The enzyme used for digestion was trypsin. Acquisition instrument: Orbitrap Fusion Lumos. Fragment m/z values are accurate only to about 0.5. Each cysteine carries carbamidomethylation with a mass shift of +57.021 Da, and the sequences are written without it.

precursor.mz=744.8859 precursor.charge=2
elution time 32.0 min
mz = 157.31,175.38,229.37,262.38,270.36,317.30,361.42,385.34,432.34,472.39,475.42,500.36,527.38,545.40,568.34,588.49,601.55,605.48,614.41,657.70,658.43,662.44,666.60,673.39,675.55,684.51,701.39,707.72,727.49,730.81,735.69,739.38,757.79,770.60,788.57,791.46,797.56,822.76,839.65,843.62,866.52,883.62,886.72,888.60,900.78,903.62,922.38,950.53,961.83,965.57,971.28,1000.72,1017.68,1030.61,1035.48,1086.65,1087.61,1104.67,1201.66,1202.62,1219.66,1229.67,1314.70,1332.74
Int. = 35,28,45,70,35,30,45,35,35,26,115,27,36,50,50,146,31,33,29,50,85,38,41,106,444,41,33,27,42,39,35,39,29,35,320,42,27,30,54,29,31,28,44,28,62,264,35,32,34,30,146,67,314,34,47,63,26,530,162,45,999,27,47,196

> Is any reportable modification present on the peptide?
No reportable modification.

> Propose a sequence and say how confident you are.
GVIDSNDLSLNVSR - 99%

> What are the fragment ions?
y1+: 175.38
y2+: 262.38
y3+: 361.42
y4+: 475.42
y5+: 588.49
y6+: 675.55
y7+: 788.57
y8+: 903.62
y9+: 1017.68
y10+: 1104.67
y11+: 1219.66
y12+: 1332.74
b3+: 270.36
b4+: 385.34
b5+: 472.39
b7+: 701.39
y6-NH3+: 658.43
y7-H2O+: 770.60
y9-NH3+: 1000.72
y10-H2O+: 1086.65
y11-H2O+: 1201.66
b6-H2O+: 568.34
b8-NH3+: 797.56
b9-H2O+: 883.62
a7+: 673.39

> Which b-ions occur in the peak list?
b3, b4, b5 and b7.

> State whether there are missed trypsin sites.
Count: 0.

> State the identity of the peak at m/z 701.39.
The m/z 701.39 peak is b7+, meaning the first 7 residues (GVIDSND), charge 1+.